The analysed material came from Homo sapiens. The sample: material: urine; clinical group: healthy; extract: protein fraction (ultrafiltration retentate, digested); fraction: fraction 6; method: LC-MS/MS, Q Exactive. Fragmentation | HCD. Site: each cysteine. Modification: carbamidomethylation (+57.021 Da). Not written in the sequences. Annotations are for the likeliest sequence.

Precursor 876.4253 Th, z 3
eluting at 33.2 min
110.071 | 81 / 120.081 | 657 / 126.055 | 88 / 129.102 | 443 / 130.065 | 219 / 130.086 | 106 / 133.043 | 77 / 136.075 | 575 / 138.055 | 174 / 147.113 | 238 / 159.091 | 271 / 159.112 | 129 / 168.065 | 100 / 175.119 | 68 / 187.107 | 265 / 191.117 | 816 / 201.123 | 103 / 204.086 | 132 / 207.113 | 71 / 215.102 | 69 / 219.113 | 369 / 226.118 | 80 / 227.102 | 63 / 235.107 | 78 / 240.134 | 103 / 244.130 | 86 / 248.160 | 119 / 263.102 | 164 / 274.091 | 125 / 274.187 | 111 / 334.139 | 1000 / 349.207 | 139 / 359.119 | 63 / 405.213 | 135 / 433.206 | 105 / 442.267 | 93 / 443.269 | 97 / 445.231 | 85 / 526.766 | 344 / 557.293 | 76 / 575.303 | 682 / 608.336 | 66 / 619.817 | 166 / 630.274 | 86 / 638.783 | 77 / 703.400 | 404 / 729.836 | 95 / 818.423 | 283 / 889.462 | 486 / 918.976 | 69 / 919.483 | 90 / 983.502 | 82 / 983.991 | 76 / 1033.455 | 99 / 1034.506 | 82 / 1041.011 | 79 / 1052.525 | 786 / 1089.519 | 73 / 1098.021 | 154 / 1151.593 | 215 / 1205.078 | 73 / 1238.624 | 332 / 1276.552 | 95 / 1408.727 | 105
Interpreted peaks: immonium F 120.081 | y1-H2O 129.102 | y1-NH3 130.086 | immonium Y 136.075 | y1 147.113 | immonium W 159.091 | internal-SV-CO 159.112 | internal-SV 187.107 | a2 191.117 | internal-LS 201.123 | internal-YA-CO 207.113 | internal-DV 215.102 | b2 219.113 | internal-PE 227.102 | internal-YA 235.107 | internal-DK 244.130 | y2 248.160 | internal-FD 263.102 | b3 334.139 | y3 349.207 | internal-NDE 359.119 | a4 405.213 | b4 433.206 | y8(2+) 445.231 | y9(2+) 526.766 | y5-H2O 557.293 | y5 575.303 | y11(2+) 619.817 | b11-NH3(2+) 630.274 | b11(2+) 638.783 | y6 703.400 | b13-H2O(2+) 729.836 | y7 818.423 | y8 889.462 | y16(2+) 918.976 | y16(2+)+i 919.483 | y17(2+) 983.502 | b9 1033.455 | y9-H2O 1034.506 | y18(2+) 1041.011 | y9 1052.525 | y19-NH3(2+) 1089.519 | y10 1151.593 | y21(2+) 1205.078 | y11 1238.624 | b11 1276.552 | y13 1408.727
Best candidate: AFDVNDEKNWGLSVYADKPETTK (near certain, 99%)
Modified residues: none; Error: -0.4 ppm; Backbone bonds with an ion: 19 of 22; Measured neutral mass: 2626.254 Da